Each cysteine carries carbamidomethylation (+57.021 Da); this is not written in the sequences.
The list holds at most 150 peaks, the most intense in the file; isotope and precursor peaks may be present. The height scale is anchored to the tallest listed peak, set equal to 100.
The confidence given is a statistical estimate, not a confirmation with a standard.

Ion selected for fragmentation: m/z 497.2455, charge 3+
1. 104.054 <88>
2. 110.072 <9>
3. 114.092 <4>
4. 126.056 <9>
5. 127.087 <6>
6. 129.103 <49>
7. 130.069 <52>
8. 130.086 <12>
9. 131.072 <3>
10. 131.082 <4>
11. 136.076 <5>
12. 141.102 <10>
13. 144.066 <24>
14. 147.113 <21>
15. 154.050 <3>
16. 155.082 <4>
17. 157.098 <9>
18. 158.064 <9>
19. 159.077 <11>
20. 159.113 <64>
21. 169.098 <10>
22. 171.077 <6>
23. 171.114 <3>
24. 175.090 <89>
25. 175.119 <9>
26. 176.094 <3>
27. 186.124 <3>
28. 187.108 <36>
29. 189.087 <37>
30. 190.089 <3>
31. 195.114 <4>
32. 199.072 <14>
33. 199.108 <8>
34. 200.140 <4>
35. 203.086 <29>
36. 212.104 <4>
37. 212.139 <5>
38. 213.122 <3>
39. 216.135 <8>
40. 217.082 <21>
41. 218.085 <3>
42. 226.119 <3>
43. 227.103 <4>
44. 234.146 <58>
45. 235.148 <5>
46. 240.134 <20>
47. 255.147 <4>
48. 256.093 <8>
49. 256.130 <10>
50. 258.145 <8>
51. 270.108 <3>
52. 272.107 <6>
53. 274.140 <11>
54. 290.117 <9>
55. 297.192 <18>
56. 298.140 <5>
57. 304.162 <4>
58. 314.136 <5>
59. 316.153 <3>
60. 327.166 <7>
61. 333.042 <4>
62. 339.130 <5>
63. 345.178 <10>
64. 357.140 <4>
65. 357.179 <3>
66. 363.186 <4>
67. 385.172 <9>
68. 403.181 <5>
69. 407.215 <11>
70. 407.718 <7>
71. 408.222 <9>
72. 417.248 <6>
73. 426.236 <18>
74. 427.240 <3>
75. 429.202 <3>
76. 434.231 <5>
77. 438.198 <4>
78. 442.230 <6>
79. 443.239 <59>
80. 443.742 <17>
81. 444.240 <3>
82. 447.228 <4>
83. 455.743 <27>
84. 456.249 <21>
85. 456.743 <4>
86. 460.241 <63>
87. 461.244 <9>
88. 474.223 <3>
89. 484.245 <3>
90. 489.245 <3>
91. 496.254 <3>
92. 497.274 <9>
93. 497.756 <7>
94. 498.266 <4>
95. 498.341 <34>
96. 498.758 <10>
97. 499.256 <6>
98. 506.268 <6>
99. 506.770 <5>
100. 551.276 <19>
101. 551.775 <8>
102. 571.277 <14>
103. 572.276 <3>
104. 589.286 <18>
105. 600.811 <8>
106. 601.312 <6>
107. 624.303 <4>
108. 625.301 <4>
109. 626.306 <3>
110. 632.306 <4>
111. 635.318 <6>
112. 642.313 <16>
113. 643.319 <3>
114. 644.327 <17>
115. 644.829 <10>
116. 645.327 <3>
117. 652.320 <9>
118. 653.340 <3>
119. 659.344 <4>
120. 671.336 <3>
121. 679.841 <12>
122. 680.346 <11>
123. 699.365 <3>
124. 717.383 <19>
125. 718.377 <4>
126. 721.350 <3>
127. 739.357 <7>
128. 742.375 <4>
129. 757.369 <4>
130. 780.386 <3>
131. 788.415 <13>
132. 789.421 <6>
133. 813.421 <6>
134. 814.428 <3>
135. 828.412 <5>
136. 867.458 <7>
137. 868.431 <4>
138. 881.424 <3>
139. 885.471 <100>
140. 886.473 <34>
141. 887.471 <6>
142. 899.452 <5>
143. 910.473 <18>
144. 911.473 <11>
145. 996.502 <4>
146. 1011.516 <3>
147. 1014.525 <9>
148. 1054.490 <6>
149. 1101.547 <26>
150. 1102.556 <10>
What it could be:
#1 MASVSEPAKEPESK [very high]
Calculated monoisotopic mass: 1488.7130 Da | Precursor mass error: +1.1 ppm | Organism: Gibberella zeae | Measured neutral mass: 1488.715 Da | Residues the ladder does not order: S5-E6
Fragment assignments: 147.113 y1 | 234.146 y2 | 363.186 y3 | 460.241 y4 | 589.286 y5 | 717.383 y6 | 788.415 y7 | 885.471 y8 | 443.239 y8(2+) | 1101.547 y10 | 551.276 y10(2+) | 600.811 y11(2+) | 644.327 y12(2+) | 679.841 y13(2+) | 203.086 b2 | 290.117 b3 | 129.103 y1-18 | 130.086 y1-17 | 216.135 y2-18 | 345.178 y3-18 | 442.230 y4-18 | 571.277 y5-18 | 699.365 y6-18 | 867.458 y8-18 | 434.231 y8-18(2+) | 996.502 y9-18 | 635.318 y12-18(2+) | 671.336 y13-17(2+) | 272.107 b3-18 | 175.090 a2 | 131.082 int AS-28 | 141.102 int PA-28 | 159.077 int AS | 159.113 int SV-28 | 169.098 int PA | 187.108 int SV | 189.087 int SE-28 | 199.072 int SE-18 | 199.108 int EP-28 | 200.140 int AK | 217.082 int SE | 227.103 int EP | 240.134 int KE-18 | 256.130 int SVS-18 | 258.145 int KE | 274.140 int SVS | 297.192 int PAK | 298.140 int EPA | 314.136 int SEP | 316.153 int VSE | 385.172 int SEPA | 403.181 int SVSE | 426.236 int EPAK | 484.245 int KEPE | 104.054 imm. M | 176.094 a2 isotope | 190.089 int SE-28 isotope | 218.085 int SE isotope | 235.148 y2 isotope | 427.240 int EPAK isotope | 443.742 y8(2+) isotope | 444.240 y8(2+) 2nd isotope | 461.244 y4 isotope | 551.775 y10(2+) isotope | 572.276 y5-18 isotope | 601.312 y11(2+) isotope | 644.829 y12(2+) isotope | 645.327 y12(2+) 2nd isotope | 680.346 y13(2+) isotope | 789.421 y7 isotope | 886.473 y8 isotope | 887.471 y8 2nd isotope | 1102.556 y10 isotope

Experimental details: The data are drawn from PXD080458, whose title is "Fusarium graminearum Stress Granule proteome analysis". The sample analysed here came from Fusarium graminearum. For digestion, trypsin was used. The experiment used Q Exactive as its mass spectrometer.